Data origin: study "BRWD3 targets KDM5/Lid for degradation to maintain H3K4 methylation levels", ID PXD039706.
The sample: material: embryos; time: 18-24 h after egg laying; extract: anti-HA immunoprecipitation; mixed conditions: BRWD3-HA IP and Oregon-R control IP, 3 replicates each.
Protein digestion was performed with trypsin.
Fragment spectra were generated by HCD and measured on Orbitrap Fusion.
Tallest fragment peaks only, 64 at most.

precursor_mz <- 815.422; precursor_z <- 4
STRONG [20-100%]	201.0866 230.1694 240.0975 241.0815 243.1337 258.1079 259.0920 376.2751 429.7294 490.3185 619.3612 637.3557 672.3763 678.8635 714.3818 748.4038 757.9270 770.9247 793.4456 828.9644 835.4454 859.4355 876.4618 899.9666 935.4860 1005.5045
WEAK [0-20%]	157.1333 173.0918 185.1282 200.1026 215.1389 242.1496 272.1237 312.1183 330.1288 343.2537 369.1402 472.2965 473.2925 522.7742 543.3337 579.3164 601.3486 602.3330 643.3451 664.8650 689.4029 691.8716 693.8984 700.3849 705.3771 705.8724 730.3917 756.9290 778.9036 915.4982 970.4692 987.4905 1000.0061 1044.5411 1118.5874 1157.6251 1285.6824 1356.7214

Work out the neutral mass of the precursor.
3257.659 Da, i.e. (m/z − 1.00728) × 4.

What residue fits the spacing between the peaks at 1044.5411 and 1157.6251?
gap=113.0840; residue=leucine or isoleucine (L/I); residue mass=113.0841

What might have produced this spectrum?
LEAEK[TMT6plex]DELQAALEEAEAALEQEENK[TMT6plex]
Match confidence: 0.99

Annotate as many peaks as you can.
619.3612 y3, 748.4038 y4, 490.3185 y2, 230.1694 cleaved tag, 899.9666 b14^2, 714.3818 b11^2, 835.4454 b13^2, 770.9247 b12^2, 876.4618 y5, 376.2751 y1, 1005.5045 y6, 201.0866 internal EA, 678.8635 b10^2, 243.1337 b2, 240.0975 internal EQ-H2O, 859.4355 y5-NH3, 241.0815 internal EE-H2O, 258.1079 internal EQ, 259.0920 internal EE, 935.4860 b15^2, 429.7294 y5-H2O^2, 1000.0061 b16^2, 1044.5411 b7, 1285.6824 b9, 915.4982 b6, 157.1333 internal AL-CO, 215.1389 a2, 643.3451 b9^2, 185.1282 internal AL, 987.4905 y16^2, 1157.6251 b8, 705.8724 b11-NH3^2, 330.1288 internal EAE, 1118.5874 y7, 730.3917 y4-H2O, 312.1183 internal EAE-H2O, 272.1237 internal AEA, 705.3771 b11-H2O^2, 601.3486 y3-H2O, 173.0918 internal EA-CO, 473.2925 y2-NH3, 579.3164 b8^2, 1356.7214 b10, 522.7742 b7^2, 602.3330 y3-NH3, 200.1026 internal QA, 242.1496 internal LQ

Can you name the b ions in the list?
b2, b6, b7, b8, b9, b10, b11, b12, b13, b14, b15 and b16.

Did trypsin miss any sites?
1, after K5.

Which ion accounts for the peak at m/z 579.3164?
m/z: 579.3164 | Ion: b8^2 | Description: the first 8 residues (LEAEKDEL), charge 2+